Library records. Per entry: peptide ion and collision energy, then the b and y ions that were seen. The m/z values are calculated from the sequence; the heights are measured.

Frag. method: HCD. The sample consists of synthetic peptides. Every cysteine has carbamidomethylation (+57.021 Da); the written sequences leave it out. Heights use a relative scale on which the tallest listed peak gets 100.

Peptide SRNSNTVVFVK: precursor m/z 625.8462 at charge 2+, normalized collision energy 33
147.113	100	y1
246.181	46	y2
280.133	1	b5^2+
296.197	1	y5^2+
330.657	12	b6^2+
358.183	3	b3
380.191	22	b7^2+
393.250	31	y3
429.725	13	b8^2+
445.215	2	b4
492.318	10	y4
503.259	4	b9^2+
559.258	6	b5
660.306	41	b6
759.374	71	b7
858.443	96	b8
1005.511	64	b9
1104.580	18	b10

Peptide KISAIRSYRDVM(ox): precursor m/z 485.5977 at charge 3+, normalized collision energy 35
166.053	55	y1
242.186	5	b2
265.122	4	y2
335.224	1	b6^2+
460.272	1	b8^2+
471.727	1	y7^2+
528.269	2	y8^2+
536.250	1	y4
563.787	4	y9^2+
595.836	4	b10^2+
607.303	100	y10^2+
663.845	73	y11^2+
699.313	1	y5
786.345	2	y6

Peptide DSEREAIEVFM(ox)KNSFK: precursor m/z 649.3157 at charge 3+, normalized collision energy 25
147.113	69	y1
203.066	4	b2
294.181	9	y2
344.648	19	b6^2+
381.213	10	y3
385.697	9	y6^2+
401.190	10	b7^2+
459.231	56	y7^2+
465.712	43	b8^2+
495.256	20	y4
508.765	79	y8^2+
515.246	23	b9^2+
573.287	16	y9^2+
588.780	6	b10^2+
623.351	34	y5
629.829	7	y10^2+
665.347	6	y11^2+
688.290	45	b6
770.387	43	y6
783.367	9	b13^2+
801.374	42	b7
826.883	26	b14^2+
900.417	21	b15^2+
917.455	58	y7
930.416	100	b8
1016.523	16	y8
1029.485	49	b9
1145.566	8	y9
1176.553	6	b10

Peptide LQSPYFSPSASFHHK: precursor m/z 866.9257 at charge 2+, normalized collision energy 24
242.150	27	b2
284.172	7	y2
329.182	26	b3
421.231	3	y3
568.299	3	y4
572.780	4	y10^2+
654.312	5	y11^2+
655.331	6	y5
702.838	70	y12^2+
736.366	7	b6
746.354	100	y13^2+
793.873	4	b14^2+
810.384	7	y14^2+
813.400	3	y7
823.398	8	b7
910.453	43	y8
997.485	37	y9
1144.553	16	y10
1307.617	6	y11
1404.670	30	y12
1491.702	20	y13